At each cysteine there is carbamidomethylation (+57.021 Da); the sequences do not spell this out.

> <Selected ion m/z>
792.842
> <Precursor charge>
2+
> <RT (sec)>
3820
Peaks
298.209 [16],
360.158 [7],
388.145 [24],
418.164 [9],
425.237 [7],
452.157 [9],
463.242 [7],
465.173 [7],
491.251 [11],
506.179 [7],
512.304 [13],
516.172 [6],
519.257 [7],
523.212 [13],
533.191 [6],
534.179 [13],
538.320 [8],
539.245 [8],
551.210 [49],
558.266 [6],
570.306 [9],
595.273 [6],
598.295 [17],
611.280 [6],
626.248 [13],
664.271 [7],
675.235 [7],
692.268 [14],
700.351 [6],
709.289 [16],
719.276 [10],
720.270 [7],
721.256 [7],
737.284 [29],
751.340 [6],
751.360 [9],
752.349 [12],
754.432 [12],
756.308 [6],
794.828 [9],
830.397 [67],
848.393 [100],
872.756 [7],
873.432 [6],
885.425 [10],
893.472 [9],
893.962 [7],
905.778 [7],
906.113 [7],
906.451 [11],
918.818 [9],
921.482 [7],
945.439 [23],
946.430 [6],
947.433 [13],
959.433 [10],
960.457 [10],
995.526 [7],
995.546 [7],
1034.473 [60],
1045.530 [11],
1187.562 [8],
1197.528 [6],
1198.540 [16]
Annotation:
751.340 → y6
848.393 → y7
388.145 → b4
551.210 → b5
737.284 → b6
1034.473 → b9
1197.528 → b10
830.397 → y7-H2O
533.191 → b5-H2O
534.179 → b5-NH3
719.276 → b6-H2O
720.270 → b6-NH3
523.212 → a5
709.289 → a6
598.295 → internal PSIYH
Call: DSGQYWPSIYHTM (prob. 99%)
Molecular formula: C72H97N17O22S
Monoisotopic mass: 1583.6715 Da
Matched intensity: 49%
Backbone bonds with an ion: 6 of 12
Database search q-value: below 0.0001
Source protein: WD repeat and FYVE domain-containing protein 1 (WDFY1, Q8IWB7)
Organism: Homo sapiens
Observed mass: 1583.669 Da
Peptide ends: one end was not made by the enzyme
Stretches of unproven order: D1-Q4, S8-I9, H11-M13

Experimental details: Sample from Homo sapiens. Sample details: material: esophagogastric junction tissue. The digesting enzyme was trypsin. Note that the instrument was autoflex.